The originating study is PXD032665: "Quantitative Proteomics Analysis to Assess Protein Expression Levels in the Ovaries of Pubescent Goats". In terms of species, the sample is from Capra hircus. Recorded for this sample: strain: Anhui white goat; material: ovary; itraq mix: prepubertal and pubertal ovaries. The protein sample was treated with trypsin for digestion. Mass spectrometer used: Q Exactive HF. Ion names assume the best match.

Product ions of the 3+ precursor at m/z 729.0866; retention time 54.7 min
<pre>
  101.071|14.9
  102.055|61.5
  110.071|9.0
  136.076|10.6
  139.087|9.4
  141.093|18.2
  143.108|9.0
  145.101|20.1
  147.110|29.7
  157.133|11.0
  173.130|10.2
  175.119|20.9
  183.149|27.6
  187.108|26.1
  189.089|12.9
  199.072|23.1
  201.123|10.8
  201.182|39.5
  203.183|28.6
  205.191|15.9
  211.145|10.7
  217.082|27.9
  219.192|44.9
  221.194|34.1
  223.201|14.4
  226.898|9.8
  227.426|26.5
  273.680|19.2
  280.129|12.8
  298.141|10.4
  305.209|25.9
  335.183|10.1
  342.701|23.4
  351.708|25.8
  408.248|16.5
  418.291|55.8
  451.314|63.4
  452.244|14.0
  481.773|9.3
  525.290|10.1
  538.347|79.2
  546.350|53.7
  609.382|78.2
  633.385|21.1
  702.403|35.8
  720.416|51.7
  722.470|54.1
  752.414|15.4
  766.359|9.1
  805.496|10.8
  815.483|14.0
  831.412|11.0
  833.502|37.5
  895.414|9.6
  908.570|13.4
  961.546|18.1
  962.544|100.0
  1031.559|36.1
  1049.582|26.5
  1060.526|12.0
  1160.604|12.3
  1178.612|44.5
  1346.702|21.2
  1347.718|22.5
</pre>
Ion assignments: 101.071: imm. Q, 102.055: imm. E, 187.108: VS internal, 199.072: ES-H2O internal, 201.123: SL internal, 217.082: ES internal, 305.209: tag ion, 418.291: b1, 451.314: y1, 538.347: y2, 546.350: b2, 609.382: y3, 633.385: b3, 702.403: b4-H2O, 720.416: b4, 722.470: y4, 815.483: b5-H2O, 833.502: b5, 908.570: y6, 962.544: b6, 1031.559: b7-H2O, 1049.582: b7, 1160.604: b8-H2O, 1178.612: b8, 1346.702: b10-H2O
Best match: (+304.21)-LQSSLESEVSVLASK(+304.21)
Probability: 0.99
PTMs: an iTRAQ 8-plex tag on the N-terminus and an iTRAQ 8-plex tag on K15
Formula: C81[13C]14H165N23[15N]2O32
Calculated mass: 2184.2463 Da
Precursor error: -3.8 ppm
Measured neutral mass: 2184.238 Da
Order not shown by the fragments: S10-V11